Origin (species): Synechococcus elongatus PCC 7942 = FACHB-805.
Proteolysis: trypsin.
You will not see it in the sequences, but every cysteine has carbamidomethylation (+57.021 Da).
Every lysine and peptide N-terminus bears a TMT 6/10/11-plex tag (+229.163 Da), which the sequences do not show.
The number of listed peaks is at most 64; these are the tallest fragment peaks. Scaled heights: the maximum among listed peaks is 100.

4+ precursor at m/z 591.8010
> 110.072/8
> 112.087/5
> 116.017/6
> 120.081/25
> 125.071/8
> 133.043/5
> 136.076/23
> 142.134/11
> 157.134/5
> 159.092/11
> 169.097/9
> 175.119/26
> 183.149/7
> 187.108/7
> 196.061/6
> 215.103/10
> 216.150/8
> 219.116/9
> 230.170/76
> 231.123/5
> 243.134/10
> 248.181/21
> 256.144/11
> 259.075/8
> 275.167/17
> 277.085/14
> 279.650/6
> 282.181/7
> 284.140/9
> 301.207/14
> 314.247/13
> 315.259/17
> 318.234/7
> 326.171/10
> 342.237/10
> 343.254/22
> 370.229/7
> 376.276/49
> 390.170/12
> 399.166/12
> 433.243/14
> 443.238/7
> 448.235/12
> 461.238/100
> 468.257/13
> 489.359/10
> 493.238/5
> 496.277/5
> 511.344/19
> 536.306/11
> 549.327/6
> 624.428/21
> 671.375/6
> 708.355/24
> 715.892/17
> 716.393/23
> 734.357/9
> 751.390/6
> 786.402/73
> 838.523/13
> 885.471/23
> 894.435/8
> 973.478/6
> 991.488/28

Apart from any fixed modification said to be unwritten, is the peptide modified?
Yes. Modification list: oxidation on M9.

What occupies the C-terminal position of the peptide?
Lysine, symbol K.

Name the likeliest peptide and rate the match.
- ACPLDVLEM[Oxidation]VPWDGCK [very strong]

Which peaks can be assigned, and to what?
y1+ at 376.276 | y2+ at 536.306 | y4+ at 708.355 | y5+ at 894.435 | y6+ at 991.488 | b1+ at 301.207 | b2+ at 461.238 | b4+ at 671.375 | b5+ at 786.402 | b6+ at 885.471 | y6-H2O+ at 973.478 | a2+ at 433.243 | internal PLD at 326.171 | internal LEM[Oxidation] at 390.170 | internal PWD at 399.166 | imm. C(cam) at 133.043 | imm. W at 159.092 | cleaved tag at 230.170

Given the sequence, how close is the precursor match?
Error +0.8 ppm vs. calculated m/z 591.8005.

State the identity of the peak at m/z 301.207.
The ion at m/z 301.207 is b1+, corresponding to the first residue (A), charge 1+.